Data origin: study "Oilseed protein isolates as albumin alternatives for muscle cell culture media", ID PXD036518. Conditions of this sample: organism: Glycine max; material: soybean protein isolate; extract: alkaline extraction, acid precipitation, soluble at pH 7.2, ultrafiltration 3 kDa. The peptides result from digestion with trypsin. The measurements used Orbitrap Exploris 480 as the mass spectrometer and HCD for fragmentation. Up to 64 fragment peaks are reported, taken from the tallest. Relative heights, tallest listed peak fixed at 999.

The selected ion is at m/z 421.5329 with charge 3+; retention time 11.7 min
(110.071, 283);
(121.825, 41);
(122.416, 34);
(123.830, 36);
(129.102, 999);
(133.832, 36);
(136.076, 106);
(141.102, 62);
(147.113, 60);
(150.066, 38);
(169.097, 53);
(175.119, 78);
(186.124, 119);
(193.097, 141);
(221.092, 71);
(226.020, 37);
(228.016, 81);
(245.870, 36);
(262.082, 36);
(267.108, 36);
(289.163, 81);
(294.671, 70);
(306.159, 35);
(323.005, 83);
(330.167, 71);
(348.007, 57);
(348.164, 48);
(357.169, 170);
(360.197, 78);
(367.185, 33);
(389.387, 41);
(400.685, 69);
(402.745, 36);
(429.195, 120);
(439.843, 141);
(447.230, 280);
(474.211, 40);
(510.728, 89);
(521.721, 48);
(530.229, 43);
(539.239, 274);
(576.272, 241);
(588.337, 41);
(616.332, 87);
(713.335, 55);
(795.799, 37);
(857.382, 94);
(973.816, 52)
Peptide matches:
#1 GKGYGSHESAGGR (confidence 99%)
Modified residues: none; Elemental formula: C51H79N19O19; Precursor mass error: -2.4 ppm; Matched intensity: 52%; Bonds covered: 10 of 12; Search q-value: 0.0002; Protein match: Late embryogenesis abundant protein ECP63-like domain-containing protein (LOC100786618, I1L957); Species: Glycine max; Precursor neutral mass: 1261.577 Da; Residues the ladder does not order: G1-K2
Matched peaks: 110.07 [Imm-H] | 136.08 [Imm-Y] | 169.10 [b2-NH3] | 175.12 [y1] | 186.12 [b2] | 193.10 [internal-GY-CO] | 221.09 [internal-GY] | 267.11 [internal-HE] | 289.16 [y3] | 348.16 [y7-H2O^2+] | 357.17 [y7^2+] | 360.20 [y4] | 400.69 [y8^2+] | 429.20 [y9^2+] | 447.23 [y5] | 510.73 [y10^2+] | 530.23 [y11-H2O^2+] | 539.24 [y11^2+] | 576.27 [y6] | 713.34 [y7] | 857.38 [y9]